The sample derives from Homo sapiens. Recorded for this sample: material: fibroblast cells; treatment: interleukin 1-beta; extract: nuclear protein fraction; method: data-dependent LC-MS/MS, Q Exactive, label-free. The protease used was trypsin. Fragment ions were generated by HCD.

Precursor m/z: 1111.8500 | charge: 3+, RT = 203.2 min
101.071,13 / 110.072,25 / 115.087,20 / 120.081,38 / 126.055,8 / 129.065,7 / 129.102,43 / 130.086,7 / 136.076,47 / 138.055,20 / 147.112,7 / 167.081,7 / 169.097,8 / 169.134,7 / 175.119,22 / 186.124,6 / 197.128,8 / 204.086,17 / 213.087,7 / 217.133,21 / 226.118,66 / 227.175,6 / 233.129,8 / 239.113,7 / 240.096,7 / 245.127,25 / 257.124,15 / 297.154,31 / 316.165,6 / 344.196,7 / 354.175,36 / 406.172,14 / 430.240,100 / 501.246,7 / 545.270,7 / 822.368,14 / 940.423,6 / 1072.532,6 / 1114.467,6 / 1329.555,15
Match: QQPSYPQQFPYPQAPFVSQYENYDPASR selected as M+1 - very likely, 90%
Bond coverage: 8 of 27; Organism: Homo sapiens
Labelled peaks:
a1: 101.071
immonium F: 120.081
immonium Y: 136.076
AP internal: 169.097
y1: 175.119
DP internal: 213.087
QP internal: 226.118
b2-H2O: 239.113
b2-NH3: 240.096
y2-NH3: 245.127
b2: 257.124
PQA internal: 297.154
y3-NH3: 316.165
PFV internal: 344.196
b3: 354.175
y4: 430.240
PQQF internal: 501.246
y5: 545.270
y7: 822.368
b8-NH3: 940.423
y9: 1114.467
y11: 1329.555